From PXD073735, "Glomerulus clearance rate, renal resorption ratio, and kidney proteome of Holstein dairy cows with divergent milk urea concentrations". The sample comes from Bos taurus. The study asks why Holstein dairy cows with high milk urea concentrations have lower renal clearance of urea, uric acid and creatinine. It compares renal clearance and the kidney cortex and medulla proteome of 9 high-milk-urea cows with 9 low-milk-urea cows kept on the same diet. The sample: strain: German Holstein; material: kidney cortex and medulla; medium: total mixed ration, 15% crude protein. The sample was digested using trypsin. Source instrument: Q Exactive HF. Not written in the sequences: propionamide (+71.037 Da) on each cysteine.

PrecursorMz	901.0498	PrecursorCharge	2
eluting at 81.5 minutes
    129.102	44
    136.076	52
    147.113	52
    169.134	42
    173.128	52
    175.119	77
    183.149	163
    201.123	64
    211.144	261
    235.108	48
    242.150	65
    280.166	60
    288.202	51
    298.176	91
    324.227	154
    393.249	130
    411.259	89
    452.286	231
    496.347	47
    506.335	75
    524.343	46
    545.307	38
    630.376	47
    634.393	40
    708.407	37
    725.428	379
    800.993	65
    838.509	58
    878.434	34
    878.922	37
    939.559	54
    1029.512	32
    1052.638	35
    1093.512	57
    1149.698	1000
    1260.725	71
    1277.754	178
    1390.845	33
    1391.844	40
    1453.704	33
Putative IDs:
1. SLPLLQPLTLPPGLSVR, 99%
Modified residues: none; Formula: C84H145N21O22; Theoretical neutral mass: 1800.0873 Da; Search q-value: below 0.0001; Neutral mass: 1800.085 Da
Peaks accounted for: 175.119 = y1, 725.428 = y7, 838.509 = y8, 939.559 = y9, 1052.638 = y10, 1149.698 = y11, 1277.754 = y12, 1390.845 = y13, 800.993 = y15²⁺, 201.123 = b2, 298.176 = b3, 411.259 = b4, 524.343 = b5, 708.407 = y7-NH3, 1260.725 = y12-NH3, 630.376 = y12-H2O²⁺, 280.166 = b3-H2O, 393.249 = b4-H2O, 506.335 = b5-H2O, 634.393 = b6-H2O, 173.128 = a2, 496.347 = a5, 183.149 = int LP-CO, 211.144 = int LP, 242.150 = int LQ, 324.227 = int LPL, 452.286 = int PLLQ, 1391.844 = y13 13C